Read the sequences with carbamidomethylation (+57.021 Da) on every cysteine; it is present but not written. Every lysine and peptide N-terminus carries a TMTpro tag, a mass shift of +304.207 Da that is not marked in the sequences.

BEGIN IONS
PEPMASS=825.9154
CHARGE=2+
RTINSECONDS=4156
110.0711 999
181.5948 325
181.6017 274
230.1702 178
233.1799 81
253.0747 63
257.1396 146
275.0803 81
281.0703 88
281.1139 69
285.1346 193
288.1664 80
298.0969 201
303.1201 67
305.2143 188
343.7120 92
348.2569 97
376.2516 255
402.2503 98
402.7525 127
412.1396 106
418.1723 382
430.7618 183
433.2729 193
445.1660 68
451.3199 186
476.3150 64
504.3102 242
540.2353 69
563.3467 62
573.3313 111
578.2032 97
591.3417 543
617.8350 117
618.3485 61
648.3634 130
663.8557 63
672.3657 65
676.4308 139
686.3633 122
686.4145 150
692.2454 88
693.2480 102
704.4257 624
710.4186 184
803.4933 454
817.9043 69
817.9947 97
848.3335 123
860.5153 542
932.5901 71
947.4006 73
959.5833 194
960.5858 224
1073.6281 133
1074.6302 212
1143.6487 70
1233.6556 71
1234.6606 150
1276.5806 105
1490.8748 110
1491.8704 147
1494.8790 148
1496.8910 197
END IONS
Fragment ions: 281.11 [y2 +FD], 418.17 [y3 +H], 578.20 [y4 +C], 692.25 [y5 +N], 848.33 [y7 +GV], 947.40 [y8 +V], 376.25 [b1 +A], 433.27 [b2 +G], 504.31 [b3 +A], 591.34 [b4 +S], 704.43 [b5 +I], 803.49 [b6 +V], 860.52 [b7 +G], 959.58 [b8 +V], 1073.63 [b9 +N], 1233.66 [b10 +C], 573.33 [b4-H2O], 686.41 [b5-H2O], 348.26 [a1], 476.32 [a3], 563.35 [a4], 676.43 [a5], 257.14 [HF-CO internal], 275.08 [NC internal], 285.13 [HF internal], 298.10 [CH internal], 412.14 [NCH internal], 445.17 [CHF internal], 110.07 [immonium H], 305.21 [tag ion], 960.59 [b8 isotope]
Possible identities:
#1 AGASIVGVNCHFD: 0.99
Calculated mass: 1649.8156 Da
Cleavages seen: 11 of 12
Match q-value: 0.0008
Protein: Betaine--homocysteine S-methyltransferase 1 (Bhmt, O35490)
Protein positions: 208-220
Precursor neutral mass: 1649.816 Da
Cleavage: one end was not made by the enzyme
Order not shown by the fragments: F12-D13

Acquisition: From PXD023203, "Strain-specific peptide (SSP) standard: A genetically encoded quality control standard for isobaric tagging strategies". organism=Mus musculus. Recorded for this sample: material: liver; mixed channels: liver from 8 mouse strains (129S1/SvImJ, A/J, C57BL/6J, CAST/EiJ, NOD/ShiLtJ, NZO/HlLtJ, PWK/PhJ, WSB/EiJ). The digesting enzyme was trypsin. Tandem mass spectra were obtained on Orbitrap Eclipse by means of HCD fragmentation.